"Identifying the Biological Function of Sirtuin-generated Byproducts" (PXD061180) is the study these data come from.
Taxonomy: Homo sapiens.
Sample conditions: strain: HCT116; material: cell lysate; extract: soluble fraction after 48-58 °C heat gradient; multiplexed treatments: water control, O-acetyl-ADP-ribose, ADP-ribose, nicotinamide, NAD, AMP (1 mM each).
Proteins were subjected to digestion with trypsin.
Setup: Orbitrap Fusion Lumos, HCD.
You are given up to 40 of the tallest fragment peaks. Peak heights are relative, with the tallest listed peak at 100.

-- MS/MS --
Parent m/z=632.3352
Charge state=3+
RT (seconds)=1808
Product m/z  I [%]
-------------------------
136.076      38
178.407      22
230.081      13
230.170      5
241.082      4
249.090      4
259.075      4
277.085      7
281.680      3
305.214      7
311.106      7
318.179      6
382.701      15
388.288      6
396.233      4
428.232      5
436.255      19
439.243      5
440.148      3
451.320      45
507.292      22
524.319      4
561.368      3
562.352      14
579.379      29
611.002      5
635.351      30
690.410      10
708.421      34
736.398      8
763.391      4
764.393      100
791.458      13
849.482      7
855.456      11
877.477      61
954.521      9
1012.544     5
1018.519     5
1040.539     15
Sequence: [TMTpro]-MAQELYM[Oxidation]EQK[TMTpro]
Reliability: 0.99
Modified residues: a TMTpro tag on the N-terminus, oxidation on M7 and a TMTpro tag on K10
Error: +0.6 ppm
Taxon: Homo sapiens
Observed mass: 1893.984 Da
Stretches of unproven order: none
Ion assignments: y1 = 451.320, y2 = 579.379, y3 = 708.421, y4 = 855.456, y4++ = 428.232, y5 = 1018.519, b1 = 436.255, b2 = 507.292, b3 = 635.351, b4 = 764.393, b5 = 877.477, b6 = 1040.539, y2-H2O = 561.368, y2-NH3 = 562.352, y2-NH3++ = 281.680, y3-H2O = 690.410, y4-CH4SO = 791.458, y4-CH4SO++ = 396.233, y5-CH4SO = 954.521, a4 = 736.398, a5 = 849.482, a6 = 1012.544, precursor-CH4SO+++ = 611.002, int. M[Oxidation]E-CO = 249.090, int. M[Oxidation]E-H2O = 259.075, int. M[Oxidation]E = 277.085, int. YM[Oxidation] = 311.106, int. YM[Oxidation]E = 440.148, Imm-Y = 136.076, tag ion = 305.214